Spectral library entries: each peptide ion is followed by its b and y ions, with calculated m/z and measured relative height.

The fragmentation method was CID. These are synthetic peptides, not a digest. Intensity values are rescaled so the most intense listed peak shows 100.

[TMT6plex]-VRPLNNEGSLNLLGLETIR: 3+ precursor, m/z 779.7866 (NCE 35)
288.203=1 = y2
329.239=3 = b1
344.703=2 = y6++
389.251=10 = y3
405.263=2 = b5++
462.285=8 = b6++
485.340=3 = b2
518.293=10 = y4
526.806=19 = b7++
555.317=11 = b8++
598.833=35 = b9++
614.867=3 = y11++
631.377=8 = y5
643.377=1 = y12++
655.375=26 = b10++
688.399=66 = y6
695.477=4 = b4
712.396=100 = b11++
764.920=11 = y14++
768.938=40 = b12++
801.483=47 = y7
809.519=3 = b5
825.480=33 = b13++
853.991=29 = b14++
910.533=13 = b15++
914.567=18 = y8
923.562=2 = b6
975.055=20 = b16++
1005.061=4 = y18++
1025.578=3 = b17++
1028.610=25 = y9
1052.605=5 = b7
1082.120=7 = b18++
1109.626=3 = b8
1141.694=7 = y10
1196.658=5 = b9
1228.726=3 = y11
1285.747=13 = y12
1309.743=4 = b10
1414.790=1 = y13
1423.786=4 = b11
1536.870=2 = b12

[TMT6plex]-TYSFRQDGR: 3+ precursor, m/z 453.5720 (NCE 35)
175.119=1 = y1
232.140=31 = y2
331.218=1 = b1
347.167=2 = y3
433.217=4 = y7++
442.745=5 = b5++
475.226=3 = y4
494.281=3 = b2
506.774=1 = b6++
514.749=2 = y8++
564.288=100 = b7++
581.313=6 = b3
592.799=4 = b8++
728.382=1 = b4

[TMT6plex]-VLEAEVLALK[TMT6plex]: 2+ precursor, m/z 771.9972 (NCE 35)
329.239=45 = b1
376.276=72 = y1
442.323=38 = b2
489.360=72 = y2
560.397=100 = y3
571.365=94 = b3
642.402=57 = b4
673.481=84 = y4
870.513=93 = b6
901.592=40 = y6
972.629=72 = y7
983.597=75 = b7
1054.635=72 = b8
1101.672=41 = y8
1167.719=26 = b9
1214.756=69 = y9

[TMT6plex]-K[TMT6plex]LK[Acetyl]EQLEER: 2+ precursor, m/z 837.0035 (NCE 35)
304.162=58 = y2
402.198=2 = y6++
433.204=9 = y3
500.334=10 = b4++
546.288=12 = y4
564.363=66 = b5++
587.428=60 = b1
620.905=48 = b6++
674.347=70 = y5
685.426=96 = b7++
700.512=25 = b2
749.948=65 = b8++
803.389=28 = y6
870.618=35 = b3
973.495=37 = y7
999.660=97 = b4
1086.579=62 = y8
1127.719=20 = b5
1240.803=22 = b6
1369.846=100 = b7
1498.888=56 = b8

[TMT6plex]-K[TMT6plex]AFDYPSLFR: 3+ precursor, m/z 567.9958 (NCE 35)
175.119=2 = y1
294.218=3 = b1++
329.736=3 = b2++
403.270=5 = b3++
460.784=100 = b4++
522.303=1 = y4
542.316=8 = b5++
558.280=1 = y9++
590.842=2 = b6++
619.356=8 = y5
634.358=15 = b7++
690.900=9 = b8++
764.434=14 = b9++
782.420=32 = y6
897.446=2 = y7
920.561=1 = b4
1044.515=1 = y8
1115.552=2 = y9

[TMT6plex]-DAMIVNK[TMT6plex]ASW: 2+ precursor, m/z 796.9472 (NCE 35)
345.197=26 = b1
416.234=17 = b2
417.737=2 = y5++
547.275=36 = b3
589.334=3 = y8++
615.868=48 = b7++
624.852=6 = y9++
651.386=68 = b8++
660.359=32 = b4
694.902=100 = b9++
720.424=13 = y4
759.427=23 = b5
834.467=27 = y5
873.470=8 = b6
933.536=36 = y6
1046.620=22 = y7
1177.660=15 = y8
1230.728=2 = b7
1248.697=22 = y9

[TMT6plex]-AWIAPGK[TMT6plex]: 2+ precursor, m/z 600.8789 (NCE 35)
301.207=27 = b1
376.276=16 = y1
433.297=10 = y2
487.287=75 = b2
530.350=100 = y3
671.408=57 = b4
714.471=26 = y5
825.482=2 = b6
900.550=21 = y6

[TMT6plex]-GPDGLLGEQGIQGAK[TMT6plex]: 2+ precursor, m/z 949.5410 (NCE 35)
287.192=2 = b1
376.276=5 = y1
384.244=1 = b2
447.313=2 = y2
499.271=85 = b3
504.334=7 = y3
556.293=2 = b4
615.356=3 = y10++
632.393=6 = y4
669.377=3 = b5
745.477=2 = y5
782.461=6 = b6
802.498=8 = y6
806.449=8 = y14++
839.482=2 = b7
930.557=6 = y7
968.525=5 = b8
1059.600=2 = y8
1096.584=3 = b9
1116.621=11 = y9
1153.605=2 = b10
1229.705=5 = y10
1266.689=4 = b11
1342.789=2 = y11
1394.748=4 = b12
1399.811=100 = y12
1451.769=1 = b13
1514.838=2 = y13
1522.806=3 = b14
1611.890=1 = y14

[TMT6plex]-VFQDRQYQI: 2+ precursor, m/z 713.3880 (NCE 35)
329.239=17 = b1
438.250=12 = b5++
476.307=11 = b2
502.280=7 = b6++
583.811=18 = b7++
604.366=14 = b3
647.841=100 = b8++
707.383=37 = y5
719.393=29 = b4
822.410=5 = y6
875.494=5 = b5
950.469=7 = y7
1003.552=2 = b6
1097.537=35 = y8
1166.616=6 = b7

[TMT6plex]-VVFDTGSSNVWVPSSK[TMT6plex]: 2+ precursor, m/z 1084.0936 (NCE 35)
329.239=3 = b1
376.276=3 = y1
428.307=5 = b2
463.308=4 = y2
550.340=3 = y3
575.375=4 = b3
647.393=100 = y4
690.402=29 = b4
746.461=18 = y5
791.450=5 = b5
848.472=4 = b6
932.540=19 = y6
935.504=5 = b7
1022.536=3 = b8
1031.609=5 = y7
1136.578=11 = b9
1145.652=3 = y8
1232.684=3 = y9
1235.647=25 = b10
1319.716=2 = y10
1376.737=5 = y11
1421.726=23 = b11
1477.785=14 = y12
1520.795=47 = b12
1592.812=3 = y13
1739.880=3 = y14
1838.949=2 = y15